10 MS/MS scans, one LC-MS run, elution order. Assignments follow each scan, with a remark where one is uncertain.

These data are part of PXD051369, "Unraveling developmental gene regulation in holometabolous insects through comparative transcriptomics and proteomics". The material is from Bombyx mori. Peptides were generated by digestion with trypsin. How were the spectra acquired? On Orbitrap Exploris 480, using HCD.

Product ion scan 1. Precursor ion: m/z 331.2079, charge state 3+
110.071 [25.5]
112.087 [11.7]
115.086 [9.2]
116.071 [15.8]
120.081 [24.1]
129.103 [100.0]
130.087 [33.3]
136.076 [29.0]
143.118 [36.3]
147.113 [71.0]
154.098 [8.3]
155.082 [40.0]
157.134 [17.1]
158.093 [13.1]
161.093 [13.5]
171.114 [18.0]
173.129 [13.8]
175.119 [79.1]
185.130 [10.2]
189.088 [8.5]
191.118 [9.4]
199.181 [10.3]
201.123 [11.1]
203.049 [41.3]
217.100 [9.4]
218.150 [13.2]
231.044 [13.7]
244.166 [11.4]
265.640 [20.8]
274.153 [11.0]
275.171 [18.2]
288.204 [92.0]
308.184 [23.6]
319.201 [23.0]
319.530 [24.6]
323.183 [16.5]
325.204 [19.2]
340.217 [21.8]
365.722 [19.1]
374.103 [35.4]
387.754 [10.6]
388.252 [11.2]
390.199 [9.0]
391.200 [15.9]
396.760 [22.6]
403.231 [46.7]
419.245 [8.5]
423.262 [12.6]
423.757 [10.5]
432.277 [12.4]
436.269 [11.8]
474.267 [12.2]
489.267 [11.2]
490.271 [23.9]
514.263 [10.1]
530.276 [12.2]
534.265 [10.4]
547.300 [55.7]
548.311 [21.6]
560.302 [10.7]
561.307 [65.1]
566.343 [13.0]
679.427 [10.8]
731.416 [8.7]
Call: QALIHK(+57.02)PK (confidence 40%); or QALIH(+57.02)KPK (confidence 30%)
Peaks accounted for (first sequence):
  110.071 imm(H)
  129.103 y_1-H2O
  130.087 y_1-NH3
  147.113 y_1
  244.166 y_2
  325.204 p-H2O 3+
  340.217 y_5 2+
  365.722 b_6-H2O 2+
  396.760 y_6 2+
  432.277 y_7 2+
  566.343 y_4
  679.427 y_5
  731.416 b_6-NH3

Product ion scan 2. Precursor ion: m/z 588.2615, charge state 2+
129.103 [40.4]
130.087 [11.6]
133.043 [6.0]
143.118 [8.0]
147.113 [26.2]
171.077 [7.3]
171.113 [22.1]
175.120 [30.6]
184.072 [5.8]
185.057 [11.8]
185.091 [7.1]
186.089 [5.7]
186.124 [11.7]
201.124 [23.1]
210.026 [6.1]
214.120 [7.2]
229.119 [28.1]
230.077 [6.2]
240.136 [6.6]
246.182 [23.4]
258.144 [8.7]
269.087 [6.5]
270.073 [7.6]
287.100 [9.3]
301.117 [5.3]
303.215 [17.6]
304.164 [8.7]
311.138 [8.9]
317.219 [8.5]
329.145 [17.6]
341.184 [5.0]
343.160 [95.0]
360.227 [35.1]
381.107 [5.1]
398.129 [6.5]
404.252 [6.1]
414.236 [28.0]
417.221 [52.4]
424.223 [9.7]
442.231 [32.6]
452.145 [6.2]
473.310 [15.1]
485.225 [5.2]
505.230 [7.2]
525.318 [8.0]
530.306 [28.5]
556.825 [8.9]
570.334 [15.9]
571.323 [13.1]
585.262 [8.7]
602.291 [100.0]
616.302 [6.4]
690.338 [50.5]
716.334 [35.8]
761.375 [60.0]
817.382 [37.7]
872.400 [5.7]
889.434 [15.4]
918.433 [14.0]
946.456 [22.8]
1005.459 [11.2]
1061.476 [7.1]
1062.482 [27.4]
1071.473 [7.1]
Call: NN(+0.98)GQAC(+57.02)IGANR (confidence 90%)
Explained intensity: 27% | Protein's organism: Bombyx mori
Peaks accounted for:
  133.043 imm(C(cam))
  175.120 y_1
  230.077 b_2
  269.087 b_3-H2O
  270.073 b_3-NH3
  287.100 b_3
  301.117 int N(+0.98)GQ
  398.129 b_4-NH3
  417.221 y_4
  530.306 y_5
  690.338 y_6
  761.375 y_7
  872.400 y_8-NH3
  889.434 y_8
  946.456 y_9
  1061.476 y_10

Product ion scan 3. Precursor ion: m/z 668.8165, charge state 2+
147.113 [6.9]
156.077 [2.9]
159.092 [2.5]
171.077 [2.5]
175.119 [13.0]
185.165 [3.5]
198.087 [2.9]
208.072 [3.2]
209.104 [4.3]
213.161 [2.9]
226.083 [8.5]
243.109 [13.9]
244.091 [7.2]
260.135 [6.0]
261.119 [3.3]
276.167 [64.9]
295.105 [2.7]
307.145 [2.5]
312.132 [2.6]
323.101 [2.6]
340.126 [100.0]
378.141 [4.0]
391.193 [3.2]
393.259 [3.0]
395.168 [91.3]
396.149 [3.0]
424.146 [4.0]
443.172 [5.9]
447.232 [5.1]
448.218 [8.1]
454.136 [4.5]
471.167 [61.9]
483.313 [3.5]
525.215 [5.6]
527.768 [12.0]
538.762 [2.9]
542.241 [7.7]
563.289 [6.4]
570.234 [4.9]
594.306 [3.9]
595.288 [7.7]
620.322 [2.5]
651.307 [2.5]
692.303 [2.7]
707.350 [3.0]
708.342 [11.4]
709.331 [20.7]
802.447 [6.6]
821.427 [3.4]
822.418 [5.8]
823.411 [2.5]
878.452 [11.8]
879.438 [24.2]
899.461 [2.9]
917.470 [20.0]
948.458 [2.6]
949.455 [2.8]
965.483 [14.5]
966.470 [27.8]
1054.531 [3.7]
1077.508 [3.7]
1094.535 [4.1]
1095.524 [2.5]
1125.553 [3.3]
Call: GANQSGINFGN(+0.98)TR (confidence 99%)
Explained intensity: 31% | Protein's organism: Bombyx mori
Peaks accounted for:
  175.119 y_1
  226.083 b_3-NH3
  243.109 b_3
  276.167 y_2
  391.193 y_3
  448.218 y_4
  538.762 y_10-H2O 2+
  595.288 y_5
  692.303 y_6-NH3
  709.331 y_6
  822.418 y_7
  879.438 y_8
  948.458 y_9-H2O
  949.455 y_9-NH3
  966.470 y_9
  1077.508 y_10-NH3
  1094.535 y_10

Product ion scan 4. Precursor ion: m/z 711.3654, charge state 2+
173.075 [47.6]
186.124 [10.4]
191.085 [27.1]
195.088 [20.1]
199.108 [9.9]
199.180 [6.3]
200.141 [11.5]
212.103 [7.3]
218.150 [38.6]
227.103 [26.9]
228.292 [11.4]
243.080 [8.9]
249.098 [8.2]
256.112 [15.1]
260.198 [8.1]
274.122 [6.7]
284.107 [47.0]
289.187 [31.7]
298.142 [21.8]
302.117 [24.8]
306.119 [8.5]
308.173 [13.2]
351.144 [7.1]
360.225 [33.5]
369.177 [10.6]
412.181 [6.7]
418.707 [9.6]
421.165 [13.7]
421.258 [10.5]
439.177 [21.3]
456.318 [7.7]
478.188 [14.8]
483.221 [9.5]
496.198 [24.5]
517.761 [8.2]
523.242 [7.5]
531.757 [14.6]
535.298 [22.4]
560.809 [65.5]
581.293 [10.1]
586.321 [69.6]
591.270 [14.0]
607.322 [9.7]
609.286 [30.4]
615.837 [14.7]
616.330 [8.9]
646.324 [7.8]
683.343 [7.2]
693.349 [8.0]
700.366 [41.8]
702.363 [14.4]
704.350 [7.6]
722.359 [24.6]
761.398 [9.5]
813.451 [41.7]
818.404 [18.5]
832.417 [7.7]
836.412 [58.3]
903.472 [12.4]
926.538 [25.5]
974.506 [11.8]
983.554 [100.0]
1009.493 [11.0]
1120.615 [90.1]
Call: (+26.02)-M(+15.99)QHGLINPEAAAK (confidence 55%)
Peaks accounted for:
  195.088 int HG
  199.108 int PE-CO
  200.141 y_2-H2O
  212.103 int NP
  218.150 y_2
  227.103 int PE
  274.122 a_2
  284.107 b_2-H2O
  289.187 y_3
  298.142 int PEA
  302.117 b_2
  308.173 int HGL
  360.225 y_4
  369.177 int PEAA
  412.181 int NPEA
  418.707 b_7 2+
  421.165 b_3-H2O
  421.258 int HGLI
  439.177 b_3
  478.188 b_4-H2O
  496.198 b_4
  523.242 b_9-NH3 2+
  531.757 b_9 2+
  560.809 y_11 2+
  586.321 y_6
  591.270 b_5-H2O
  609.286 b_5
  615.837 y_12-H2O 2+
  616.330 y_12-NH3 2+
  683.343 y_7-NH3
  700.366 y_7
  702.363 p-H2O 2+
  704.350 b_6-H2O
  722.359 b_6
  813.451 y_8
  818.404 b_7-H2O
  836.412 b_7
  926.538 y_9
  983.554 y_10
  1120.615 y_11

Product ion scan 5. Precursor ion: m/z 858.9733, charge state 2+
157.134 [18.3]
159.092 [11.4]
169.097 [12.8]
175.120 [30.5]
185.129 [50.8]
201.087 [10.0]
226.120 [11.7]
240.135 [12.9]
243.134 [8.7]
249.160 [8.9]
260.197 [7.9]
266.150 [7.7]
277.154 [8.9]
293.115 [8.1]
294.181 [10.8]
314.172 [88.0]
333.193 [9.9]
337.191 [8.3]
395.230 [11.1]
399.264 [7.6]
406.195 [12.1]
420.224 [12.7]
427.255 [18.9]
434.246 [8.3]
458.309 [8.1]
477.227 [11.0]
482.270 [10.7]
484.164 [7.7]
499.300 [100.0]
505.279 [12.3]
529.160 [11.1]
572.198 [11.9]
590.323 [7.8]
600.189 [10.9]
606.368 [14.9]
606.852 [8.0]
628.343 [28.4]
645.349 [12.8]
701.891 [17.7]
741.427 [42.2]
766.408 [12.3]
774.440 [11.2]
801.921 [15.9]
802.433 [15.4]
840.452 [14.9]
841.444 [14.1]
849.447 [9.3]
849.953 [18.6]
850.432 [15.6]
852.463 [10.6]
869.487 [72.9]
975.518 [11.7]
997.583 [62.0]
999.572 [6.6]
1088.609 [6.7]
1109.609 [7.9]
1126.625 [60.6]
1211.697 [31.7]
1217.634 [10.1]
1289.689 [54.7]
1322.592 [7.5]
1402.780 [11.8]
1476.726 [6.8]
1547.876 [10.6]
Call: IAELYEKQLEPQVR picked at isotope +1 (confidence 99%)
Explained intensity: 68%
Peaks accounted for:
  157.134 a_2
  175.120 y_1
  185.129 b_2
  201.087 int AE
  226.120 int PQ
  243.134 int EL
  249.160 int LY-CO
  277.154 int LY
  293.115 int YE
  314.172 b_3
  399.264 a_4
  427.255 b_4
  482.270 y_4-NH3
  499.300 y_4
  590.323 b_5
  628.343 y_5
  645.349 y_10 2+
  701.891 y_11 2+
  741.427 y_6
  766.408 y_12 2+
  849.953 p-NH3 2+
  852.463 y_7-NH3
  869.487 y_7
  975.518 b_8
  997.583 y_8
  1088.609 b_9
  1109.609 y_9-NH3
  1126.625 y_9
  1289.689 y_10
  1402.780 y_11

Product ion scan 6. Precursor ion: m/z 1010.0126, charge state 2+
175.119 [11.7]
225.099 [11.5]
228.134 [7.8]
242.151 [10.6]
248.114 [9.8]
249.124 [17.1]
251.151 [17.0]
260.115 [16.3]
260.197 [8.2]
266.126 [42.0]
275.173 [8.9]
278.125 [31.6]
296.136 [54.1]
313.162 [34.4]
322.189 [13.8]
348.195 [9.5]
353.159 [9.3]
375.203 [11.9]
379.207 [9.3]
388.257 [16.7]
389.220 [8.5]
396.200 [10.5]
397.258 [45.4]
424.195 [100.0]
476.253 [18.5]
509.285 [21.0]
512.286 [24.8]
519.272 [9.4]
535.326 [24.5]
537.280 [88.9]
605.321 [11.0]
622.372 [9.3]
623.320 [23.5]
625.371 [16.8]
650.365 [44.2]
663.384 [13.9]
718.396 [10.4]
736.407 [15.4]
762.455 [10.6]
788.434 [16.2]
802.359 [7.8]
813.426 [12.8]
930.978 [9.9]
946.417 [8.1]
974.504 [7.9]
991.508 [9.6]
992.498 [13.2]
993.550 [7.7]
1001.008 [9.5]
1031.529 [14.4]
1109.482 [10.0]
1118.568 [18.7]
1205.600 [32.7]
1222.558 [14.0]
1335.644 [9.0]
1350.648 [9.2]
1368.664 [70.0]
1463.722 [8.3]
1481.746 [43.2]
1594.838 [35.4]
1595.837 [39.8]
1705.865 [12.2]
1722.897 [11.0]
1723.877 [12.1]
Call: ASHQLIYSSGWYLDHLK picked at isotope +1 (confidence 99%)
Explained intensity: 68% | Protein's organism: Bombyx mori
Peaks accounted for:
  225.099 int SH
  242.151 int QL
  251.151 int HL
  260.197 y_2
  266.126 int HQ
  278.125 b_3-H2O
  296.136 b_3
  353.159 int SHQ
  379.207 int HQL
  396.200 a_4
  397.258 y_3
  424.195 b_4
  509.285 a_5
  512.286 y_4
  519.272 b_5-H2O
  537.280 b_5
  622.372 a_6
  625.371 y_5
  650.365 b_6
  788.434 y_6
  813.426 b_7
  1001.008 p-NH3 2+
  1031.529 y_8
  1118.568 y_9
  1205.600 y_10
  1350.648 y_11-H2O
  1368.664 y_11
  1481.746 y_12
  1594.838 y_13
  1595.837 y_13 M+1
  1705.865 y_14-NH3
  1722.897 y_14

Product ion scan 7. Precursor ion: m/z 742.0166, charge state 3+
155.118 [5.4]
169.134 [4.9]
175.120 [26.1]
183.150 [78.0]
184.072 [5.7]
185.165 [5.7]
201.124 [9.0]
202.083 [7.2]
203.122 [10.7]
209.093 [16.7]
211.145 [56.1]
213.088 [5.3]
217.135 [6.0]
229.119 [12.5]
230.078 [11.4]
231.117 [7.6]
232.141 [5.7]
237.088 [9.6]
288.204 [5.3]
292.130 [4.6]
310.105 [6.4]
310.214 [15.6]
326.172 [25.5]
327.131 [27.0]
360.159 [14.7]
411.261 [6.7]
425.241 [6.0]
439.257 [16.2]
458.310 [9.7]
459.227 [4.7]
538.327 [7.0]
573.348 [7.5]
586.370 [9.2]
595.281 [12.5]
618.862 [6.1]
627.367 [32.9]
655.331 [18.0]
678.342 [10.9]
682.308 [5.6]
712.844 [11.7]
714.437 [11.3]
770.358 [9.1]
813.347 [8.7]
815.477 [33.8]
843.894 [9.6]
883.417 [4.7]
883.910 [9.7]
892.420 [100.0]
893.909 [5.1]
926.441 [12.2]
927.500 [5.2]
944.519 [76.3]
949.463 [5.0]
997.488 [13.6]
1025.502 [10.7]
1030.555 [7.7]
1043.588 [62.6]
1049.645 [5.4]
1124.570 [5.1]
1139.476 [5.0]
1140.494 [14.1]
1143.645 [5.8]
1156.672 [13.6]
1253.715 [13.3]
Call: NDPIPFDDSQGFTTDELRR picked at isotope +1 (confidence 99%)
Explained intensity: 30% | Protein's organism: Bombyx mori
Peaks accounted for:
  175.120 y_1
  202.083 a_2
  230.078 b_2
  310.105 b_3-NH3
  326.172 int DPI
  327.131 b_3
  360.159 int PFD
  573.348 y_4
  655.331 y_11 2+
  712.844 y_12 2+
  770.358 y_13 2+
  843.894 y_14 2+
  883.417 y_15-H2O 2+
  883.910 y_15-NH3 2+
  892.420 y_15 2+
  997.488 y_17 2+

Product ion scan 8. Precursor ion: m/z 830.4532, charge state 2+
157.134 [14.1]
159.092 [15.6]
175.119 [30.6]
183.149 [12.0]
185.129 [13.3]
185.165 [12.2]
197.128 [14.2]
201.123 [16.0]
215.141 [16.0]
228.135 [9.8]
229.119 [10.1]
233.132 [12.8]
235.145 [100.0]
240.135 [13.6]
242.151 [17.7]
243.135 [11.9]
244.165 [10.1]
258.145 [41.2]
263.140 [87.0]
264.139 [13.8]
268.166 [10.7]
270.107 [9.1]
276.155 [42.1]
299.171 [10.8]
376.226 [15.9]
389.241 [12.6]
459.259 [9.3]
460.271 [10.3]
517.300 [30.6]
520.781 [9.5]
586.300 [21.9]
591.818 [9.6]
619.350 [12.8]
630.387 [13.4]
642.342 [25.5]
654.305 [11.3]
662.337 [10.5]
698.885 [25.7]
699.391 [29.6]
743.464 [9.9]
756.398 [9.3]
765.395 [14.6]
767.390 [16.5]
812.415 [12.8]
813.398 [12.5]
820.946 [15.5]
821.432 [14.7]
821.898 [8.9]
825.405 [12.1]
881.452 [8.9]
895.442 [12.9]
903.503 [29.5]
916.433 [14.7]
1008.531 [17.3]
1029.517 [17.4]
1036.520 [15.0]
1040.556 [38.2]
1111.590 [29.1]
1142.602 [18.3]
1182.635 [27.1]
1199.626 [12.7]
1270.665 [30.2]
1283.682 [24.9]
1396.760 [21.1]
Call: YVLTAAHC(+57.02)LIGAIEK picked at isotope +1 (confidence 99%)
Explained intensity: 71% | Protein's organism: Bombyx mori
Peaks accounted for:
  157.134 int AI-CO
  185.129 int AI
  197.128 int LT-H2O
  215.141 int LT
  235.145 a_2
  242.151 int IGA
  243.135 int IE
  258.145 y_2-H2O
  263.140 b_2
  276.155 y_2
  376.226 b_3
  389.241 y_3
  459.259 b_4-H2O
  460.271 y_4
  517.300 y_5
  520.781 y_9 2+
  591.818 y_11 2+
  619.350 b_6
  630.387 y_6
  642.342 y_12 2+
  698.885 y_13 2+
  699.391 y_13 2+ M+1
  743.464 y_7
  756.398 b_7
  820.946 p-H2O 2+
  821.432 p-NH3 2+
  903.503 y_8
  916.433 b_8
  1029.517 b_9
  1040.556 y_9
  1111.590 y_10
  1142.602 b_10
  1182.635 y_11
  1199.626 b_11
  1270.665 b_12
  1283.682 y_12
  1396.760 y_13

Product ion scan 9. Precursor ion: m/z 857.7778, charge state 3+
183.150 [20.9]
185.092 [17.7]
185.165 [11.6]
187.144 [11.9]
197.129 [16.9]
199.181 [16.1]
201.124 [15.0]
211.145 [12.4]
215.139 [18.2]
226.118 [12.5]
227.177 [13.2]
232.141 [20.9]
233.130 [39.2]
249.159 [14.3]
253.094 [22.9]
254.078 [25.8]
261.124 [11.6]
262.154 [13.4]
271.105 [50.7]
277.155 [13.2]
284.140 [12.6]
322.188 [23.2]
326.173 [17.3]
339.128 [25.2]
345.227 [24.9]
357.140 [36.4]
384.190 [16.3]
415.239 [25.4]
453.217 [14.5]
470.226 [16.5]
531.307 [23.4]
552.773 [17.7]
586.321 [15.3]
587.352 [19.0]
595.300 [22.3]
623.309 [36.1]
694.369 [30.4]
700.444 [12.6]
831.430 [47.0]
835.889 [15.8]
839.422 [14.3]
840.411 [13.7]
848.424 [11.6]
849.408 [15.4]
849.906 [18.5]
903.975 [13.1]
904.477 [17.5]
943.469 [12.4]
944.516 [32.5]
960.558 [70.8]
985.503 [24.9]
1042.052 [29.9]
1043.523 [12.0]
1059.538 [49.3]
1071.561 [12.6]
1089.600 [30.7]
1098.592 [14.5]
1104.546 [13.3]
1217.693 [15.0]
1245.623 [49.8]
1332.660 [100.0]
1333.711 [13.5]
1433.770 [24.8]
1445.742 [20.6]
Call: GDTTILYMELTDKEPYLIEGLR picked at isotope +1 (confidence 99%)
Explained intensity: 25%
Peaks accounted for:
  345.227 y_3
  357.140 b_4-H2O
  470.226 b_5-H2O
  587.352 y_5
  700.444 y_6
  903.975 y_15 2+
  904.477 y_15 2+ M+1
  960.558 y_8
  985.503 y_16 2+
  1042.052 y_17 2+
  1089.600 y_9
  1098.592 y_18 2+
  1104.546 b_19-H2O 2+
  1217.693 y_10
  1433.770 y_12

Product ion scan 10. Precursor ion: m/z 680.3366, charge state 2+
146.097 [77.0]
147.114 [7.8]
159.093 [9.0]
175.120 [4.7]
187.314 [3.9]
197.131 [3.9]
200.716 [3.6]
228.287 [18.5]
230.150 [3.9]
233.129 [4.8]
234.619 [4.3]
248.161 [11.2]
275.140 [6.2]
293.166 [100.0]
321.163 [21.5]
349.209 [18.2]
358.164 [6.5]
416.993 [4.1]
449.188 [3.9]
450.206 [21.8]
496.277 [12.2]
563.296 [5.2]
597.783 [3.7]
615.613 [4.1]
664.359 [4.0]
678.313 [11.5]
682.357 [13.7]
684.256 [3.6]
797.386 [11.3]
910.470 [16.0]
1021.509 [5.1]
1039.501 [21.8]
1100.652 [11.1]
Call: (+26.02)-FFELDWFTTK (confidence 85%)
Explained intensity: 82%
Peaks accounted for:
  146.097 a_1
  147.114 y_1
  159.093 imm(W)
  230.150 y_2-H2O
  248.161 y_2
  293.166 a_2
  321.163 b_2
  349.209 y_3
  358.164 int ELD
  450.206 b_3
  496.277 y_4
  563.296 b_4
  678.313 b_5
  682.357 y_5
  797.386 y_6
  910.470 y_7
  1021.509 y_8-H2O
  1039.501 y_8